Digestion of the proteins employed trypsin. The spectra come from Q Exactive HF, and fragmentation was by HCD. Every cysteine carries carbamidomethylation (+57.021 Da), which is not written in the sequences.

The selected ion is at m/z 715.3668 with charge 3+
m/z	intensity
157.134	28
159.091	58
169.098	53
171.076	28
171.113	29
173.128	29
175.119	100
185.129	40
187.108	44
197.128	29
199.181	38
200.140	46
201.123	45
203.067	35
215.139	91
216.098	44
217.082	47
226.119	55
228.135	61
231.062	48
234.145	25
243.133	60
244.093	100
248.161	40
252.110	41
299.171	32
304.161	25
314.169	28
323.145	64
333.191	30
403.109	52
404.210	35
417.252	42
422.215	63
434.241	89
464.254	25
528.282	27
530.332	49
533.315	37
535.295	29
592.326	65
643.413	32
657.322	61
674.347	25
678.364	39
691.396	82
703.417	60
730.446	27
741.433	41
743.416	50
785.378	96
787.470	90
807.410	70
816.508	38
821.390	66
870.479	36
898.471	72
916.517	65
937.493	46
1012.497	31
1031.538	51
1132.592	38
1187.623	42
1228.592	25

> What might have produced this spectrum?
ERLEEQLNTDEGSLLLER (prob. 0.99)

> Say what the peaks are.
y1	175.119
y2	304.161
y3	417.252
b4	528.282
y4	530.332
y5	643.413
b5	657.322
y6	730.446
b6	785.378
y7	787.470
b7	898.471
y8	916.517
b8	1012.497
y9	1031.538
y10	1132.592
b10	1228.592
Probably mixed in: NHAVIGVLSDDTDPM(ox)VSVMK, charge 3, m/z 715.35; its peaks: b2 252.110, b3 323.145, b4 422.215, y4 464.254, b6 592.326, b7 691.396, y7 807.410